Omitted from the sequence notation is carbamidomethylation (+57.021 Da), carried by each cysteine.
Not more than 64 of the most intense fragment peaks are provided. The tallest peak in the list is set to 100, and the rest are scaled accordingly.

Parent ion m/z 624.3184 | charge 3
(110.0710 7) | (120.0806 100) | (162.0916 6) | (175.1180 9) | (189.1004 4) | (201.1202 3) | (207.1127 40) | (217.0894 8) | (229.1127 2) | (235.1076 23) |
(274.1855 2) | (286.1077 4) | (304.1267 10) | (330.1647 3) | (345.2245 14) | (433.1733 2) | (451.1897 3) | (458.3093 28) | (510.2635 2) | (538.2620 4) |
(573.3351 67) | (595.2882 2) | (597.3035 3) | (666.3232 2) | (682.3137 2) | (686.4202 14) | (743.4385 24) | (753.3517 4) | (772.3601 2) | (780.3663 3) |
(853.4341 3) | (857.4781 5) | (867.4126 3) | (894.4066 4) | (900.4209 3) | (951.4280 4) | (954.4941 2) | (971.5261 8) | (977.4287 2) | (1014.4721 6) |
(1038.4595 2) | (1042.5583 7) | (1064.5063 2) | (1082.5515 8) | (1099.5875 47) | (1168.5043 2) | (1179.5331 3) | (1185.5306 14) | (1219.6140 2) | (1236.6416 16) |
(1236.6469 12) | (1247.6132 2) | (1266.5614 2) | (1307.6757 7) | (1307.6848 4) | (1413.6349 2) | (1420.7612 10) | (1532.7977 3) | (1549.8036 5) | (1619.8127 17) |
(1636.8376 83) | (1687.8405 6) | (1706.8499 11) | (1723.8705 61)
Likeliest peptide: FSSELAHGANNGLDIAVR
Reliability: secure, 99%
Formula: C80H127N25O27 | Bonds covered: 17 of 17 | Protein's organism: Cucumis melo
Peak labels: Imm-F (120.0806), y16 (1636.8376), y5 (573.3351), y17 (1723.8705), y11 (1099.5875), a2 (207.1127), y4 (458.3093), y7 (743.4385), b2 (235.1076), y16-17 (1619.8127), y3 (345.2245), b12 (1185.5306), y6 (686.4202), y12 (1236.6469), y17-17 (1706.8499), y14 (1420.7612), b3-18 (304.1267), y1 (175.1180), y11-17 (1082.5515), y9 (971.5261), Imm-H (110.0710), y10 (1042.5583), b10 (1014.4721), y15 (1549.8036), y8 (857.4781), y13 (1307.6848), b4 (451.1897), b9 (900.4209), y15-17 (1532.7977), y17-18^2 (853.4341), int(SEL) (330.1647), b14 (1413.6349), y9-17 (954.4941), y2 (274.1855), b4-18 (433.1733), b12-17 (1168.5043), y12-17 (1219.6140), b7 (772.3601)

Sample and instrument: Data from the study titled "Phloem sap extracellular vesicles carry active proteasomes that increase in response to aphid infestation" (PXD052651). Sample species: Cucumis melo var. momordica. Conditions of this sample: material: phloem sap extracellular vesicles. Digestion enzyme: trypsin. The mass spectrometer used for acquisition was TripleTOF 5600.